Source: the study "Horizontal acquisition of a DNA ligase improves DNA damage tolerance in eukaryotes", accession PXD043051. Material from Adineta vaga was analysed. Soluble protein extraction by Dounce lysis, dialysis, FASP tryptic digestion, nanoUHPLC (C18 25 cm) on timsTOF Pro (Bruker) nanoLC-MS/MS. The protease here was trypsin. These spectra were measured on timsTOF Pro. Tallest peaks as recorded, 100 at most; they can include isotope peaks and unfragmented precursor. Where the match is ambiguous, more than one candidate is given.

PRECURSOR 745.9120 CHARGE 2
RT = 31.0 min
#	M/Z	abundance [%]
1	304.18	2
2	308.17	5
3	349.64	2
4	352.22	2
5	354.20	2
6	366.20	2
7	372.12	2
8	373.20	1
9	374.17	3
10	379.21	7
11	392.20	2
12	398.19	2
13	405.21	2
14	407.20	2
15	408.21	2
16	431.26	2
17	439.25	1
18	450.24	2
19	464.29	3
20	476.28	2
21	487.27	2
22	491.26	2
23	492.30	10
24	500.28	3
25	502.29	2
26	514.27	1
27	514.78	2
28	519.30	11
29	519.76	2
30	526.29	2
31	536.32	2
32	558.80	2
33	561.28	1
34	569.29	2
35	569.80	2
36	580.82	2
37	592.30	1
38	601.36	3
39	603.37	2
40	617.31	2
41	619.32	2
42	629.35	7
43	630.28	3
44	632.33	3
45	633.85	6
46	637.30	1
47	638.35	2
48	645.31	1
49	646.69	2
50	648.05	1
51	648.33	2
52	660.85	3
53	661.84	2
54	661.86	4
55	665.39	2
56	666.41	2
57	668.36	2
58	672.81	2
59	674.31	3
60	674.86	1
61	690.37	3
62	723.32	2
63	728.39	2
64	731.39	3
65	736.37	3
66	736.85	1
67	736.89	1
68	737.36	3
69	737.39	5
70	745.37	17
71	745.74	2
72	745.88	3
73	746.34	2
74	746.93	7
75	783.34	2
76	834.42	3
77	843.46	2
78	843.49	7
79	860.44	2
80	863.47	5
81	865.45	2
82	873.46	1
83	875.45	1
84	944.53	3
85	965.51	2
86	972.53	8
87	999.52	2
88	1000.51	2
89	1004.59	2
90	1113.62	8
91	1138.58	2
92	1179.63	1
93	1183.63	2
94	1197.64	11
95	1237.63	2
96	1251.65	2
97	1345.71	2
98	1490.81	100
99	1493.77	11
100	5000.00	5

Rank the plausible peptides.
1. IGHALHTLEPQFK - 0.99

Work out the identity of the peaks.
308.17 is b3 | 379.21 is b4 | 405.21 is y3-NH3 | 464.29 is a5 | 491.26 is y8-H2O++ | 492.30 is b5 | 519.30 is y4 | 526.29 is b10-H2O++ | 601.36 is a6 | 629.35 is b6 | 648.33 is y5 | 660.85 is y11++ | 737.39 is prec-NH3++ | 843.49 is b8 | 944.53 is a9 | 972.53 is b9 | 999.52 is y8 | 1179.63 is b11-H2O | 1183.63 is y10 | 1197.64 is b11 | 1490.81 is prec

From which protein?
Phytanoyl-CoA dioxygenase (BJG266_LOCUS44678, A0A816ETJ1, Adineta steineri), residues 99 to 111 (not unique: other genes encoding it, 2).